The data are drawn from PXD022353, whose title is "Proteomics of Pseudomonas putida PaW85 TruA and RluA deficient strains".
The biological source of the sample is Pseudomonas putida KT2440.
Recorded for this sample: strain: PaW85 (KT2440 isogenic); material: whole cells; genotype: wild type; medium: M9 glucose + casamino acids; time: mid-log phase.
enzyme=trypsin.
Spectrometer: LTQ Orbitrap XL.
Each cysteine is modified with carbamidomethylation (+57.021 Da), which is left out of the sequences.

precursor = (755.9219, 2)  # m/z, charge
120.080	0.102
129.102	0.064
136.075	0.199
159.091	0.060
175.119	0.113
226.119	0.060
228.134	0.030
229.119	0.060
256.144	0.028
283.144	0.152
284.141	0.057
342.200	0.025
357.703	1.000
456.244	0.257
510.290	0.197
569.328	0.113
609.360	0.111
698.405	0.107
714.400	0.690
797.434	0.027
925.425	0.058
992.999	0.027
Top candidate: DIINILDPQASRR
Est. probability: 75%
Lower-ranked matches: DIINLLDPQASRR, probability 25%
Annotation (top candidate): [(357.703, "y6^2"), (714.400, "y6"), (456.244, "b4"), (569.328, "b5"), (175.119, "y1"), (698.405, "y12^2"), (226.119, "int(PQ)"), (229.119, "b2"), (228.134, "int(IN)"), (797.434, "b7"), (342.200, "b3")]